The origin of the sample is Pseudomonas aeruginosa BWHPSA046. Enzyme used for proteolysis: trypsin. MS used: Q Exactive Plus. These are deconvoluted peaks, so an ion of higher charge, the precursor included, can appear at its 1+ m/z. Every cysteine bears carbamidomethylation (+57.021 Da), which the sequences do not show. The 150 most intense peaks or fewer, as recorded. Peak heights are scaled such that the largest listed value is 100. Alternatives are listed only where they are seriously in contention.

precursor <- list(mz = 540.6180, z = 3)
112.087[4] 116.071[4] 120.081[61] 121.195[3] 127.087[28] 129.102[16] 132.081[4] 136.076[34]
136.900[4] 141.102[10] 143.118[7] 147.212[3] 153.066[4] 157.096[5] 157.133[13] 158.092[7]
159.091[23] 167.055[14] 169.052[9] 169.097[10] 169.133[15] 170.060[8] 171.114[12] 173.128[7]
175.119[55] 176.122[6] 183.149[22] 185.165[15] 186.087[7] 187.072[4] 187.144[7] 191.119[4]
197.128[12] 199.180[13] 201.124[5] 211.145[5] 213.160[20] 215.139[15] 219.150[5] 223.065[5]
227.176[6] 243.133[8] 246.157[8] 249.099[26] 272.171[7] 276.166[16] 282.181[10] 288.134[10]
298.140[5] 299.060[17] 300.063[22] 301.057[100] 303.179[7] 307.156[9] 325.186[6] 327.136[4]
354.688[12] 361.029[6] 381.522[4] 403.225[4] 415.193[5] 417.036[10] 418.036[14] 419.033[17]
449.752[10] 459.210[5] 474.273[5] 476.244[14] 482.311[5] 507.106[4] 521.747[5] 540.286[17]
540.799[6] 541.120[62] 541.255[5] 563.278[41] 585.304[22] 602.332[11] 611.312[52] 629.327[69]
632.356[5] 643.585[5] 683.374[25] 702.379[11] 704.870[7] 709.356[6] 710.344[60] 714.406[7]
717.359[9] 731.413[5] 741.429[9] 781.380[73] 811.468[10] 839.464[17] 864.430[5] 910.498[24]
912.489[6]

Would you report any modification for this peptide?
No.

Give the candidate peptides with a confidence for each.
REELTPIAFSAETR
Assignment confidence: secure, 99%

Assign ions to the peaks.
781.380 (y7), 629.327 (b5), 120.081 (imm. F), 710.344 (y6), 175.119 (y1), 611.312 (b5-H2O), 563.278 (y5), 910.498 (b8), 839.464 (b7), 276.166 (y2), 476.244 (y4), 354.688 (b6-H2O 2+), 282.181 (internal PIA), 811.468 (a7), 158.092 (y1-NH3), 176.122 (y1 isotope), 709.356 (b6-NH3), 415.193 (b3), 112.087 (imm. R-NH3)

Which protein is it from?
Potassium-transporting ATPase ATP-binding subunit (kdpB, P57698), residues 377 to 390.

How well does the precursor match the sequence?
Compared with the calculated m/z (540.6178), the error amounts to +0.4 ppm.

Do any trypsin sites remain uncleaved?
1 skipped, after R1.